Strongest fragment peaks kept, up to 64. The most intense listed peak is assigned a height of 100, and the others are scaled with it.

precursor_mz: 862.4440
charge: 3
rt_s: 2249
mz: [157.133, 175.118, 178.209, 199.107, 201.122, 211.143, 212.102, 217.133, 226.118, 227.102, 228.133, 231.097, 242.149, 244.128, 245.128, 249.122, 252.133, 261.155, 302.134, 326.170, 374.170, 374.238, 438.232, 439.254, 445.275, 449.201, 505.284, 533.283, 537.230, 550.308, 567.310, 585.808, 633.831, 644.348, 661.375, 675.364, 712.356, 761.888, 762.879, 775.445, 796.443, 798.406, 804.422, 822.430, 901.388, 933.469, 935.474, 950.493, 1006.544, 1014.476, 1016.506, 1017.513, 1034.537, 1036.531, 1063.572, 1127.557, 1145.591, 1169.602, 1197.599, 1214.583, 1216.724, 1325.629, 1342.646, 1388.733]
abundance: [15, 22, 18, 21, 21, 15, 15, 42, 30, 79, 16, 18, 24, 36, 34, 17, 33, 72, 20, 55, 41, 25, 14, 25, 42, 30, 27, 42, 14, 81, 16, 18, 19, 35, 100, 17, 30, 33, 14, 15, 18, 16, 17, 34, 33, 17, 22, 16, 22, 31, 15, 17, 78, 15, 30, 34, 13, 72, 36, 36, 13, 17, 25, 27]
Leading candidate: RVNYKPFEYPEVLQFTEAINK 99%
PTMs: none
Formula: C121H181N29O34
Theoretical neutral mass: 2584.3326 Da
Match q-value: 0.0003
Order taken from the database: R1-Y4, P6-E8, P10-E11, T16-E17, N20-K21
Fragment annotation: y2 = 261.155, y3 = 374.238, y4 = 445.275, y6 = 675.364, y7 = 822.430, y8 = 950.493, y9 = 1063.572, y12 = 1388.733, b4 = 533.283, b5 = 661.375, b8 = 1034.537, b9 = 1197.599, b11++ = 712.356, b12++ = 761.888, y2-NH3 = 244.128, y7-H2O = 804.422, y8-NH3 = 933.469, b5-NH3 = 644.348, b8-NH3 = 1017.513, a4 = 505.284, a8 = 1006.544, a9 = 1169.602, internal TEA = 302.134, internal PEV = 326.170, internal PFE = 374.170, internal PEVL = 439.254, internal FTEA = 449.201, internal PFEY = 537.230, internal PEVLQ = 567.310

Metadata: The biological source of the sample is Flavobacterium johnsoniae UW101. Recorded for this sample: strain: UW101; material: soluble fraction; extract: SDS-PAGE gel bands, trypsin digest. Cleavage enzyme: trypsin. Mass spectrometer used: Orbitrap Fusion Lumos.